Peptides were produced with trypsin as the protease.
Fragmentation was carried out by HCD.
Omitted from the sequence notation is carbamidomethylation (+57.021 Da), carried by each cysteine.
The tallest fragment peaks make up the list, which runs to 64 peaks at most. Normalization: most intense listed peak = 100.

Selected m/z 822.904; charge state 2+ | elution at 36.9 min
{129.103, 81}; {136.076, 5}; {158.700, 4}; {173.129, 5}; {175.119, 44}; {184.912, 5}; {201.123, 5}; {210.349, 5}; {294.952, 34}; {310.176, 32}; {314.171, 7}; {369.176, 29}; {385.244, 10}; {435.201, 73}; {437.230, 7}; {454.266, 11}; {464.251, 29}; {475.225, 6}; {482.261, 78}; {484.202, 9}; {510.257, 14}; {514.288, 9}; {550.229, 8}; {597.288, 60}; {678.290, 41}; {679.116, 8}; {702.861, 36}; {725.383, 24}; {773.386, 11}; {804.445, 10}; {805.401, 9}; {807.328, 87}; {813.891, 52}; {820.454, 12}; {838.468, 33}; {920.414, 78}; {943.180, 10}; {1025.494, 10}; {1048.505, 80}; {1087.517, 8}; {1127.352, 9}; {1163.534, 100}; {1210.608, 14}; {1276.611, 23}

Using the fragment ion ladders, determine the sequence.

The 2+ precursor ion, m/z 822.904, has neutral mass 1643.793 Da.

y ions in order from the C-terminus, measured from water plus a proton (19.018):
y1 175.119: +156.101 = R
y3 435.201: +260.082 = possibly E + M
y4 550.229: +115.028 = D
y5 678.290: +128.061 = Q
y6 807.328: +129.038 = E
y7 920.414: +113.086 = L/I
y8 1048.505: +128.091 = K
y9 1163.534: +115.029 = D
y10 1276.611: +113.077 = L/I
Mass difference, last y ion to MH+: 368.19 = a stretch of undetermined residues

b ladder from the N-terminus, baseline proton = 1.007:
b 369.176: +368.169 = a stretch of undetermined residues
b 482.261: +113.085 = L/I
b 597.288: +115.027 = D
b 725.383: +128.095 = K
b 838.468: +113.085 = L/I

Reading, N- to C-terminus: <gap 368.169>LDKLEQD<gap 260.082>R (unresolved stretches are given as masses). I and L are not distinguished.

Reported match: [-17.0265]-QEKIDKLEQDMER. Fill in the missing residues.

368.169 Da is [-17.0265]-QEK, whose residues add up to 368.170.
260.082 Da is ME, whose residues add up to 260.083.
The whole peptide comes to 1643.782 Da, against 1643.793 measured.

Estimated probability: 99%
Assignments: {"175.119": "y_1", "369.176": "b_3", "435.201": "y_3", "454.266": "a_4", "464.251": "b_4-H2O", "482.261": "b_4", "550.229": "y_4", "597.288": "b_5", "678.290": "y_5", "702.861": "y_11 2+", "725.383": "b_6", "807.328": "y_6", "813.891": "precursor-H2O 2+", "820.454": "b_7-H2O", "838.468": "b_7", "920.414": "y_7", "1048.505": "y_8", "1163.534": "y_9", "1276.611": "y_10"}